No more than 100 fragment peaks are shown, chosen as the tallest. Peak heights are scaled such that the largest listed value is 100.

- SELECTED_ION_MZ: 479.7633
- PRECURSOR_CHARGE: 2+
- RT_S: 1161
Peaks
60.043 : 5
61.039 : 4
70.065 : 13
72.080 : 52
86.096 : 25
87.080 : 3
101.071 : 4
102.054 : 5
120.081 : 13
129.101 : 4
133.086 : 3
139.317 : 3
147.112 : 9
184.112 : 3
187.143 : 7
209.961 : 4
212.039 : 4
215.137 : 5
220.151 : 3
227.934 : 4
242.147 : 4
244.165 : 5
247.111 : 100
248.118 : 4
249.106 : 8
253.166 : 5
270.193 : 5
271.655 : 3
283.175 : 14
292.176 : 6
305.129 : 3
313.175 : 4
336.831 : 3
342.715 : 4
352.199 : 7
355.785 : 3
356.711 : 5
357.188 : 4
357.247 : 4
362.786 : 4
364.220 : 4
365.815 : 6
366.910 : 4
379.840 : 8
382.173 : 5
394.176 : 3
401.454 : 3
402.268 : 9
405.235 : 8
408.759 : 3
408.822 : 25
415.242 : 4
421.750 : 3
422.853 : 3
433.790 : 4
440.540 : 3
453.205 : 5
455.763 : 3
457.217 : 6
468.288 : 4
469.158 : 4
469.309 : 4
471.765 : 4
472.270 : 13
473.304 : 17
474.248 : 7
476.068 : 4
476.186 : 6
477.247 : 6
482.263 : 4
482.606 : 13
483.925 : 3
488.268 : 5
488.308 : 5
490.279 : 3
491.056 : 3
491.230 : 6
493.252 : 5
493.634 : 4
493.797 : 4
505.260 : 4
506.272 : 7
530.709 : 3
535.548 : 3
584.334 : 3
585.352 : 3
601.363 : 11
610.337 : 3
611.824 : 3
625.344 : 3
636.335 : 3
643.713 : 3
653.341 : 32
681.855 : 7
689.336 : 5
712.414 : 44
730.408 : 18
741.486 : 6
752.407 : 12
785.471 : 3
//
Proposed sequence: LRPTPFPM
Est. probability: 90%
Chemical formula: C45H71N11O10S
Precursor mass error: +1.5 ppm
Precursor neutral mass: 957.512 Da
Residues the ladder does not order: L1-R2, P3-T4
Peak identities: y2 (247.111), y3 (394.176), y4 (491.230), y6 (689.336), b2 (270.193), b4 (468.288), b5^2 (283.175), b6 (712.414), b6^2 (356.711), b7^2 (405.235), b2-NH3 (253.166), immonium P (70.065), immonium L/I (86.096), immonium F (120.081)

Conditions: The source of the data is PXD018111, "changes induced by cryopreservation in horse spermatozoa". The sample is from Equus caballus. Sample details: material: spermatozoa; method: UHPLC-Q-TOF MS/MS, positive mode. Protease for the digest: trypsin. Fragmentation technique: CID.